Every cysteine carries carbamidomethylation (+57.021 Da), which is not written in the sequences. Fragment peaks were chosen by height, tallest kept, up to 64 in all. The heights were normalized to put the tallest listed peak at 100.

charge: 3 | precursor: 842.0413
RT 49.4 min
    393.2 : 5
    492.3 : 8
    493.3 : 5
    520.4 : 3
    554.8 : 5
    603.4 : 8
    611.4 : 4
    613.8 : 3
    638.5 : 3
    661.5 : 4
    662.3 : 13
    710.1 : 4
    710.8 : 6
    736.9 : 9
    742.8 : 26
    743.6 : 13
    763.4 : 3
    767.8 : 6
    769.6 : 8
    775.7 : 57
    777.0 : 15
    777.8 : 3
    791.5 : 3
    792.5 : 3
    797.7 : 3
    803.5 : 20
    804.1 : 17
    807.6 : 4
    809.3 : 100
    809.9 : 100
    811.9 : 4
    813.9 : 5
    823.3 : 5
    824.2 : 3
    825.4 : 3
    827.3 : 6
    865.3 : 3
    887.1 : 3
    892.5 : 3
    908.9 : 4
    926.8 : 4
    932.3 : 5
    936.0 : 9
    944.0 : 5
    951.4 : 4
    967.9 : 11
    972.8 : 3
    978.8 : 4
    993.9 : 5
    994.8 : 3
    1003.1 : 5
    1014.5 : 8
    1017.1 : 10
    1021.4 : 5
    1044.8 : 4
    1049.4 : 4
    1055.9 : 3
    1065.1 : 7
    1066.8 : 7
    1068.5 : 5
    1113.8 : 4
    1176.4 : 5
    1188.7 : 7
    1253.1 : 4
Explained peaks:
809.3	parent-H3PO4+++
775.7	y_19+++
662.3	y_6
967.9	b_17-H3PO4++
1017.1	b_17++
492.3	y_4
1065.1	y_18-H3PO4++
767.8	b_13-H3PO4++
1021.4	y_9
393.2	y_3
944.0	y_16-H3PO4++
611.4	b_10++
1049.4	y_17++
892.5	y_8
Candidates, best first:
* SLPELDRDKS[+79.9663]DS[+79.9663]ETEGLVFAR (confidence 0.75)
* S[+79.9663]LPELDRDKSDS[+79.9663]ETEGLVFAR (confidence 0.15)
* S[+79.9663]LPELDRDKS[+79.9663]DSETEGLVFAR (confidence 0.05)
The site of the modification is ambiguous.
Protein: Erythrocyte membrane protein band 4.1 like 1 (Epb41l1, E9PV14) | Measured neutral mass: 2523.102 Da

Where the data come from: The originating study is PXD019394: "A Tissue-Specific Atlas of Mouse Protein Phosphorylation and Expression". Sample source (organism): Mus musculus. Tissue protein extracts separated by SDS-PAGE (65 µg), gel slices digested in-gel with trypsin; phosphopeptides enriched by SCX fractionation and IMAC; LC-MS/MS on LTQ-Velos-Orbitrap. Sample details: run type: fraction series; material: testis; extract: phosphopeptides, SCX-IMAC enrichment; fraction: 8. Digestion of the proteins employed trypsin. Precursors were fragmented using CID. Fragment tolerance: 0.5 m/z.